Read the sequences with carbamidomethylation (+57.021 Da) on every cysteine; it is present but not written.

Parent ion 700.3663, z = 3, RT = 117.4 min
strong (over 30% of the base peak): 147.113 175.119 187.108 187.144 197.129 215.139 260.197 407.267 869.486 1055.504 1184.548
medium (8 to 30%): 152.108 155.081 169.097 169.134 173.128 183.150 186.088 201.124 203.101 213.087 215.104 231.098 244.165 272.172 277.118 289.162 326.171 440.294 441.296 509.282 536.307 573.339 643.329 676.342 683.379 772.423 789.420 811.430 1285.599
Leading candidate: PGIAQTVSLSEM(+15.99)PAQSLTPR
Confidence: 45%
Other contenders: P(+15.99)GIAQTVSLSEMPAQSLTPR (35%)
The fragments leave the site open.
Measured neutral mass: 2098.077 Da
Ions assigned under the best match: b2 = 155.081, y1 = 175.119, y2 = 272.172, y5 = 573.339, y6-H2O = 683.379, y7 = 772.423, y8 = 869.486

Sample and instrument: Species in the dataset: Caenorhabditis elegans and Homo sapiens. The proteins were cleaved with trypsin. Acquisition: HCD on Q Exactive HF.